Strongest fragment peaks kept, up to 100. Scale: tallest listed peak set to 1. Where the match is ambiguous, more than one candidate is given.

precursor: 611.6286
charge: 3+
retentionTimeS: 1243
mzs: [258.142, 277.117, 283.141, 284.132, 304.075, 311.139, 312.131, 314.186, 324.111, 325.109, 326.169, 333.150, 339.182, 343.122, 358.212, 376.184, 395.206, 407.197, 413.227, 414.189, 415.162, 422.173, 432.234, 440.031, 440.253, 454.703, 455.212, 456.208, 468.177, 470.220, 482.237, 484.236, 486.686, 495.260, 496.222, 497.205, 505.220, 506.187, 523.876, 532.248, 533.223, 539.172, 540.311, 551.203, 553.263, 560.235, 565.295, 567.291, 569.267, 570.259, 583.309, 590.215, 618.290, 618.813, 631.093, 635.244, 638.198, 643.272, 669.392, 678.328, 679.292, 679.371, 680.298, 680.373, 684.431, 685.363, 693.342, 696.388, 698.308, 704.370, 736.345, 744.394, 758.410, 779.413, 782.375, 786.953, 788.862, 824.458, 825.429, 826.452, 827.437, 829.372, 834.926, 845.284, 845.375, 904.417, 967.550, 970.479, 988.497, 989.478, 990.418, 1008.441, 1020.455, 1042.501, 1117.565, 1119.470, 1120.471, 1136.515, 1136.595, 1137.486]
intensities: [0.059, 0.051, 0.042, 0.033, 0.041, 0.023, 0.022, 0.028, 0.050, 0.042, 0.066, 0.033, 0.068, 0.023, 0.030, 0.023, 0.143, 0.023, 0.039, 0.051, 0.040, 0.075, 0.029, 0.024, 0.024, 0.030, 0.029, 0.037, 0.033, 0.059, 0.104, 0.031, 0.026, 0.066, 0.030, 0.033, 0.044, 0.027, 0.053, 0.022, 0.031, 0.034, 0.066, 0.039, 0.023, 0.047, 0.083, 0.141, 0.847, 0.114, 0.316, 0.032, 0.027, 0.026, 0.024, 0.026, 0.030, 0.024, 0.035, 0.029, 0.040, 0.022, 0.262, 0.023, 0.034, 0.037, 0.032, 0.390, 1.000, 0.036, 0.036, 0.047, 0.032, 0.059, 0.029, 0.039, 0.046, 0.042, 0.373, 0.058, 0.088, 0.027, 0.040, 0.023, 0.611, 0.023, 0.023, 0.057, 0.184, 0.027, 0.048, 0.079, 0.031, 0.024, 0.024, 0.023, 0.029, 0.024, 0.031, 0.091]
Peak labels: 258.142 -> b2 | 277.117 -> internal FE | 311.139 -> internal YF | 326.169 -> internal PDL | 395.206 -> y3 | 413.227 -> b7²⁺ | 414.189 -> y7-H2O²⁺ | 455.212 -> internal EPDL | 470.220 -> b4 | 482.237 -> y4 | 553.263 -> internal IEYF | 560.235 -> y9-H2O²⁺ | 565.295 -> b5-H2O | 569.267 -> y5 | 583.309 -> b5 | 679.371 -> b6-NH3 | 680.298 -> y6-H2O | 696.388 -> b6 | 698.308 -> y6 | 825.429 -> b7 | 845.375 -> y7 | 970.479 -> b8-H2O | 988.497 -> b8 | 990.418 -> y8-H2O | 1008.441 -> y8 | 1117.565 -> b9-H2O | 1119.470 -> y9-H2O | 1120.471 -> y9-NH3 | 1137.486 -> y9
Ranked matches:
* KEPDLIEYFESSGYR, confident
Modified residues: none; Formula: C83H121N19O28; Calculated monoisotopic mass: 1831.8628 Da; Precursor error: +0.6 ppm; Share of listed intensity explained: 65%; Bonds covered: 10 of 14; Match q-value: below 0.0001; Taxon: Saccharomyces cerevisiae; Neutral mass: 1831.864 Da; Order taken from the database: K1-E2, P3-D4, G13-R15

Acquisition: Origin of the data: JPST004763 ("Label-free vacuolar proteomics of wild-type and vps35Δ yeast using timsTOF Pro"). The sample was obtained from Saccharomyces cerevisiae. Recorded for this sample: strain: BY4741; material: isolated vacuoles; genotype: vps35 deletion; time: stationary phase. The digesting enzyme was trypsin. Mass spectrometer used: timsTOF Pro.